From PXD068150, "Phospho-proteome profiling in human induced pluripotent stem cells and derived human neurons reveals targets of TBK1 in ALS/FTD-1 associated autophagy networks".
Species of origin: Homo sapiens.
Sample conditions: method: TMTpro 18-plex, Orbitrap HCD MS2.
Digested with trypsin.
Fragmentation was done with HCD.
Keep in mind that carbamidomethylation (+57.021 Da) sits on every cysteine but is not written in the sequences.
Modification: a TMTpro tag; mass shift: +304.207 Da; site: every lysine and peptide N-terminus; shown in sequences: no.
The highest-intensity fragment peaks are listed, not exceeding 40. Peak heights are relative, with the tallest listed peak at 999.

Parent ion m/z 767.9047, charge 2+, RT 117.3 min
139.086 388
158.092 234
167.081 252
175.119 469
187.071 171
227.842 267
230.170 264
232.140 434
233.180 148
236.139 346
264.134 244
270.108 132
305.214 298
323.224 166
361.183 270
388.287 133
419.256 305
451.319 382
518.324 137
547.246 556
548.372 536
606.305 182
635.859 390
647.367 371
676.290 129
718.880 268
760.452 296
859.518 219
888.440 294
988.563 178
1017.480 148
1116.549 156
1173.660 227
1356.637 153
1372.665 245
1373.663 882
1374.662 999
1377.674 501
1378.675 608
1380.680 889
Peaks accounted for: {"175.12": "y1 +R", "232.14": "y2 +G", "361.18": "y3 +E", "547.25": "y5 +GE", "676.29": "y6 +E", "888.44": "y8 +LV", "1017.48": "y9 +E", "1116.55": "y10 +V", "419.26": "b1 +N", "518.32": "b2 +V", "647.37": "b3 +E", "760.45": "b4 +L", "859.52": "b5 +V", "988.56": "b6 +E", "158.09": "y1-NH3", "305.21": "intact tag"}
Best hit: NVELVEGEEGR
Probability correct: 0.99
Next best: -
Formula: C58[13C]7H108N16[15N]2O24; Monoisotopic mass: 1533.7959 Da; Bond coverage: 9 of 10; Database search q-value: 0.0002; Source protein: Hexokinase-2 (HK2, P52789); Organism: Homo sapiens